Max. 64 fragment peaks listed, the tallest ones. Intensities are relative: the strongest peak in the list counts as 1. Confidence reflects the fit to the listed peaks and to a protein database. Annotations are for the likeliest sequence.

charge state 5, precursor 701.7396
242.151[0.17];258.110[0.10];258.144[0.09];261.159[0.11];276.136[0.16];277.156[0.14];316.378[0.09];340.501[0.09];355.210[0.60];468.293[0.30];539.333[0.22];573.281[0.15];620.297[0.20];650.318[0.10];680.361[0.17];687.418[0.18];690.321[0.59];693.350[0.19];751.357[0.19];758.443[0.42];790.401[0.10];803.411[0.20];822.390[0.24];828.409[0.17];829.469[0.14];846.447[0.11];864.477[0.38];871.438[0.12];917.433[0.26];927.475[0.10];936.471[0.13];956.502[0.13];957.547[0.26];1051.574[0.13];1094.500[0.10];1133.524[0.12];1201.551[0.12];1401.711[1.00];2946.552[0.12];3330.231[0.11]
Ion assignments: 355.21 [y3]; 690.32 [y6]; 468.29 [y4]; 917.43 [y8]; 822.39 [b8]; 539.33 [y5]; 803.41 [y7]; 620.30 [b6]; 751.36 [b7]; 276.14 [b2]; 1133.52 [y10]; 258.14 [SAV internal]
Best match: FQSSAVMALQEASEAYLVGLFEDTNLC[Trioxidation]AIHAK
Certainty: about even

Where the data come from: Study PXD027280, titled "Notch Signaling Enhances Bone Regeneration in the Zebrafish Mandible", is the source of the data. Species: Danio rerio. Sample conditions: material: regenerating mandible tissue. Proteins were subjected to digestion with trypsin. Run on Q Exactive HF. The peak lists were processed by MaxQuant, which moves fragments of known charge to their 1+ m/z.